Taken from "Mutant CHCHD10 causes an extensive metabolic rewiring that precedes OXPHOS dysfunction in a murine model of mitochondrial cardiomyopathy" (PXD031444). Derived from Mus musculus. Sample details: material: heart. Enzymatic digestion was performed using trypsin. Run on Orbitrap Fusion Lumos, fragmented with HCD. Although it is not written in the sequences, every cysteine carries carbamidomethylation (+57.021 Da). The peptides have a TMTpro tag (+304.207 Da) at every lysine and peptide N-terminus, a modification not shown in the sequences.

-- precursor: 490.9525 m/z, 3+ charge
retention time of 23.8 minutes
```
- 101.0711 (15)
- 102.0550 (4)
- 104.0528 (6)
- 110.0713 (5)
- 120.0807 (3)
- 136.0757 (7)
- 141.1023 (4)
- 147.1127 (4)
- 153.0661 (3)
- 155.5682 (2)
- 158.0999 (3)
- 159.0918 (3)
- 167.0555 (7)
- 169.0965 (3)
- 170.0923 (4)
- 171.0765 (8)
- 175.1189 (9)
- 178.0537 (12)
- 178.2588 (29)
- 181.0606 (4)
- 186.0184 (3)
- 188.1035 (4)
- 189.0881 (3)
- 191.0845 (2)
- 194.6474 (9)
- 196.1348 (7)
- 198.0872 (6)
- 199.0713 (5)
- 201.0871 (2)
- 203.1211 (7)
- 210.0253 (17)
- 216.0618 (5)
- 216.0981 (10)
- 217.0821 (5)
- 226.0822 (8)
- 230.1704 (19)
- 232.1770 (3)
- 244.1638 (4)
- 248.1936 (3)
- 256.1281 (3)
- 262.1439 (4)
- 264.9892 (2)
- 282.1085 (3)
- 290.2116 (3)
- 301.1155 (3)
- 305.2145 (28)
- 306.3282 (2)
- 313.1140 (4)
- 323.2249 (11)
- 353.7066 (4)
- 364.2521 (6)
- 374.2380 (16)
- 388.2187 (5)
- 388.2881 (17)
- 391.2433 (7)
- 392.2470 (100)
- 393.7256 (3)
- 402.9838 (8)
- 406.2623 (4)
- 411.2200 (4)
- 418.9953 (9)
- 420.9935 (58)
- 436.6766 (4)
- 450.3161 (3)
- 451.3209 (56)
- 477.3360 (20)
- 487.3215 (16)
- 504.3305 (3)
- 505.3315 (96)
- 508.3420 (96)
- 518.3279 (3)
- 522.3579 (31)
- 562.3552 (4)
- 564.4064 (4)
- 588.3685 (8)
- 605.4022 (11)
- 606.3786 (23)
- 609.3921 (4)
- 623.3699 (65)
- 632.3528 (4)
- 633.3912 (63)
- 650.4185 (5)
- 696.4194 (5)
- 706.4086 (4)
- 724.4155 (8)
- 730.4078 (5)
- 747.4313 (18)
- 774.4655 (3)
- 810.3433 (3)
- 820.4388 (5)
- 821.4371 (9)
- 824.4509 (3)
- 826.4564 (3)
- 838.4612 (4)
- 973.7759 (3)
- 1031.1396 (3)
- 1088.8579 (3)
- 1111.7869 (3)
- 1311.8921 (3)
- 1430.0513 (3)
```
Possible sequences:
1. SLQNTDGK 0.99
Mods: only the fixed ones; Elemental formula: C50[13C]14H109N13[15N]4O21; Error: +1.5 ppm; Cleavages seen: 7 of 7; Neutral mass: 1469.836 Da; Order not shown by the fragments: none
Marked peaks: 101.0711 [imm Q] | 188.1035 [internal NT-CO] | 189.0881 [internal TD-CO] | 198.0872 [internal NT-H2O] | 199.0713 [internal TD-H2O] | 216.0981 [internal NT] | 217.0821 [internal TD] | 305.2145 [whole tag] | 353.7066 [y4-H2O^2] | 364.2521 [a1] | 392.2470 [b1] | 411.2200 [y5-NH3^2] | 451.3209 [y1] | 477.3360 [a2] | 487.3215 [b2-H2O] | 505.3315 [b2] | 508.3420 [y2] | 623.3699 [y3] | 633.3912 [b3] | 706.4086 [y4-H2O] | 724.4155 [y4] | 730.4078 [b4-NH3] | 747.4313 [b4] | 821.4371 [y5-NH3] | 838.4612 [y5]